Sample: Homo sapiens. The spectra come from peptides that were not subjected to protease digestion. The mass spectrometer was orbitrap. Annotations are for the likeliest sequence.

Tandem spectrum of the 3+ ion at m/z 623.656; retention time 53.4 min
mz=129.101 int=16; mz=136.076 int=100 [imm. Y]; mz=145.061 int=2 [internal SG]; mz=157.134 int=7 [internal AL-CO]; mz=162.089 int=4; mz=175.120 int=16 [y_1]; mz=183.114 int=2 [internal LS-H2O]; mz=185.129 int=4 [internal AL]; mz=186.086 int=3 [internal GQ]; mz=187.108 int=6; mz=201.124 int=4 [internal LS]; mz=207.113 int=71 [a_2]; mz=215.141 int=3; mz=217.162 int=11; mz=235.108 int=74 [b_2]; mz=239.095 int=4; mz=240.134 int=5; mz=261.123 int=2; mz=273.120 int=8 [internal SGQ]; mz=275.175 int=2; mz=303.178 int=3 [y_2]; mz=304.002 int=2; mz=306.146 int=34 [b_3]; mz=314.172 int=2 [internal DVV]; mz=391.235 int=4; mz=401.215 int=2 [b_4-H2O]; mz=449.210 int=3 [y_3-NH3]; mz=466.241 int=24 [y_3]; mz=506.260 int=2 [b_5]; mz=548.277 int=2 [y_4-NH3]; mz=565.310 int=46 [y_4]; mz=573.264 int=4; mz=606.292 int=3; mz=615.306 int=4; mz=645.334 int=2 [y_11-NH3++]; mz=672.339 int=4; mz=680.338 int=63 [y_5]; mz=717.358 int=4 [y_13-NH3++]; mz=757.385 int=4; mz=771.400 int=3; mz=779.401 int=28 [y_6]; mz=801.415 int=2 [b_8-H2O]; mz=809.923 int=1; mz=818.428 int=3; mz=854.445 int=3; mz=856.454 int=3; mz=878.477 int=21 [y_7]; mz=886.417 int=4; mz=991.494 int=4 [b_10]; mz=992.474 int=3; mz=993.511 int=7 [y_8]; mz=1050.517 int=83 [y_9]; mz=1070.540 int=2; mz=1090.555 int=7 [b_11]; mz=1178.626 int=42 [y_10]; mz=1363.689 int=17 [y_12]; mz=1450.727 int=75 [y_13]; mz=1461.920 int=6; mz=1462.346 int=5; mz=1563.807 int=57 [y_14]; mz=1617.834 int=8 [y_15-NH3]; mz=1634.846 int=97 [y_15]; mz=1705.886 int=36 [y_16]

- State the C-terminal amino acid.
  Residue: arginine (R).

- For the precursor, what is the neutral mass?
  The calculation (m/z − 1.00728) × 3 returns 1867.946 Da.

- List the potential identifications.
  YAALSGQKGDVVDVYQR 99%

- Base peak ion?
  The signal at m/z 136.076 corresponds to imm. Y, namely the immonium ion of tyrosine.

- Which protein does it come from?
  Alpha-1,3-mannosyl-glycoprotein 4-beta-N-acetylglucosaminyltransferase B (MGAT4B, Q9UQ53), residues 25 to 41.